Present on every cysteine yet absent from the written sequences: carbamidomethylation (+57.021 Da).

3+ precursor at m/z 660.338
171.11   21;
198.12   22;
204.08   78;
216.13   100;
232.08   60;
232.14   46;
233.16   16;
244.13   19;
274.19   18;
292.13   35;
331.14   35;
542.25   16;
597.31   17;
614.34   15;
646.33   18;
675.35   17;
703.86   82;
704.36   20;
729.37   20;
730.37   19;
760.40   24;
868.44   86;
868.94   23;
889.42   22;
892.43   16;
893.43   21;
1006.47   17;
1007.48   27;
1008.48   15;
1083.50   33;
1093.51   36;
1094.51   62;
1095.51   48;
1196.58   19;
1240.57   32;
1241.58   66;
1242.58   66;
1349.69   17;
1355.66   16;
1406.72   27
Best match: no reliable match
Precursor neutral mass: 1977.992 Da

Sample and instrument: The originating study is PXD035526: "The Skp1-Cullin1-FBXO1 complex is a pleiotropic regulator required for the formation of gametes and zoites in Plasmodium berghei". The origin of the sample is Plasmodium berghei anka. The sample: strain: ANKA; extract: anti-HA co-immunoprecipitation. The fragment scans are low resolution (about ±0.5 m/z).